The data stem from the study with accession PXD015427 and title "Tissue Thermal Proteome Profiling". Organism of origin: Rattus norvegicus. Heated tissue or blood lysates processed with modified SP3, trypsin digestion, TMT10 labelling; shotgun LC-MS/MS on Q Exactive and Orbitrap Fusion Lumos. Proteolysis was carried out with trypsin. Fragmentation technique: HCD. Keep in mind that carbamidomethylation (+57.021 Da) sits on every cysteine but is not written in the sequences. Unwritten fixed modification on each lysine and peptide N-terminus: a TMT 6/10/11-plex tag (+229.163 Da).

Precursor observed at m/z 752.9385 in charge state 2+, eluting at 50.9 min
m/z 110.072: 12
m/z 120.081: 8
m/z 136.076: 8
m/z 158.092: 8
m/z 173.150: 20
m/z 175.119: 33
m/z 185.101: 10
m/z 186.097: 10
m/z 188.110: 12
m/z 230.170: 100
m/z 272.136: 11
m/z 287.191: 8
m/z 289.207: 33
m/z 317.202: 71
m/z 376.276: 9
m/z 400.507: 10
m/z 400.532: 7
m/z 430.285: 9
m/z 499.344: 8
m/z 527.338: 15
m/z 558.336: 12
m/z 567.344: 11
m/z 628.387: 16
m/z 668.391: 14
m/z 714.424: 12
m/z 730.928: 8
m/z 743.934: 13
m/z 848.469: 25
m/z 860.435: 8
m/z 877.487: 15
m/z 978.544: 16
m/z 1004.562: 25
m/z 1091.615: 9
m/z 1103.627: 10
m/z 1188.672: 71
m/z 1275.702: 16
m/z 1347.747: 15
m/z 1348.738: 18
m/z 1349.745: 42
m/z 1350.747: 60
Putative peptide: SPLTYGVGVLNR
How sure: confident
Calculated mass: 1503.8612 Da
Precursor error: +0.8 ppm
Cleavages seen: 10 of 11
Observed mass: 1503.862 Da
Annotation:
136.076: immonium Y
158.092: y1-17
175.119: y1
230.170: cleaved tag
272.136: y2-17
289.207: a1
317.202: b1
499.344: a3
527.338: b3
558.336: y5
628.387: b4
714.424: y7
743.934: p-18^2
848.469: b6
877.487: y8
978.544: y9
1004.562: b8
1091.615: y10
1103.627: b9
1188.672: y11